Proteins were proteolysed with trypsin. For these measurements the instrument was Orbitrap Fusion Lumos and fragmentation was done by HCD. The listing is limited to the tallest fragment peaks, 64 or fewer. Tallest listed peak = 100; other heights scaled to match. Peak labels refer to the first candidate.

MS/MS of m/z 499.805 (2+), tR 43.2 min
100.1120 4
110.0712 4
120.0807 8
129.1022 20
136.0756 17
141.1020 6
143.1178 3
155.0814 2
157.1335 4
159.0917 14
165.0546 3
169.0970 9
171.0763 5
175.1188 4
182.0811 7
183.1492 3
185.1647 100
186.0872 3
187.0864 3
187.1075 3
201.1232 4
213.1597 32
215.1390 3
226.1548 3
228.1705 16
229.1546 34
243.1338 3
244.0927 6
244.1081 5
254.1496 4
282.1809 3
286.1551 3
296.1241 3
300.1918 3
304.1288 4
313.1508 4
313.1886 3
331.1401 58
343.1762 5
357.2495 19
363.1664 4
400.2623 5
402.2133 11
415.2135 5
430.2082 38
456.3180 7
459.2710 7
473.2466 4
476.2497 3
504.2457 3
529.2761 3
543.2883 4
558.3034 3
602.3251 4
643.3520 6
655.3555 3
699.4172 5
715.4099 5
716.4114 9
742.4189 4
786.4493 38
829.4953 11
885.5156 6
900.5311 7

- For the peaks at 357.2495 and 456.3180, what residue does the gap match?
  The peaks are 99.0685 apart, matching valine (V) with residue mass 99.0684.

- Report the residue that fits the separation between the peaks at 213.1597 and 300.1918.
  Gap: 87.0321 | Match: serine (S) | Residue mass: 87.0320

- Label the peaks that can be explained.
  229.1546 (y2 +PI), 357.2495 (y3 +K), 456.3180 (y4 +V), 699.4172 (y6 +GW), 786.4493 (y7 +S), 885.5156 (y8 +V), 213.1597 (b2 +LV), 300.1918 (b3 +S), 543.2883 (b5 +GW), 313.1886 (y5-17^2), 282.1809 (b3-18), 185.1647 (a2), 169.0970 (internal-VS-18), 187.1075 (internal-VS), 226.1548 (internal-KP), 228.1705 (internal-VK), 244.1081 (internal-GW), 286.1551 (internal-WV), 331.1401 (internal-SGW), 343.1762 (internal-GWV), 430.2082 (internal-VSGW), 159.0917 (W immonium)

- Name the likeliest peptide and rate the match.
  1. LVSGWVKPI (confidence 99%)

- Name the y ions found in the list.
  y2, y3, y4, y6, y7 and y8.